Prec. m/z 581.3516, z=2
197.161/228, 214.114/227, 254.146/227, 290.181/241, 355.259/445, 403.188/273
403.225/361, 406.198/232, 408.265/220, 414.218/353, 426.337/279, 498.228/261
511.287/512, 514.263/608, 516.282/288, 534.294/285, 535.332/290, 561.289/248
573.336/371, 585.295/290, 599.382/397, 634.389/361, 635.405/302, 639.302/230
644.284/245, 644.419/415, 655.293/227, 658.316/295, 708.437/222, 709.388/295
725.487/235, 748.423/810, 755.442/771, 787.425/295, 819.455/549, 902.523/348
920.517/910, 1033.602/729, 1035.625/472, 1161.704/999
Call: KLTANVQFIK
Chance of being right: 99%
Modified residues: none; Precursor mass error: -2.7 ppm; Explained intensity: 37%; Backbone bonds with an ion: 7 of 9; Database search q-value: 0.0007; Residues the ladder does not order: T3-A4, I9-K10
Interpreted peaks: {"1161.704": "precursor", "920.517": "y8", "748.423": "y6", "755.442": "b7", "1033.602": "y9", "511.287": "b5-NH3", "634.389": "y5", "902.523": "b8", "535.332": "y4"}

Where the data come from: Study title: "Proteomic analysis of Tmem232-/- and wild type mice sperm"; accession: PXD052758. This sample is of Mus musculus origin. Experimental condition: material: sperm from caudal epididymis; time: 8 weeks old; multiplexed genotypes: Tmem232 knockout and wild type. Peptides were produced with trypsin as the protease. The instrument used was timsTOF Pro. Fragments with a clear isotope pattern were recalculated as singly charged ions.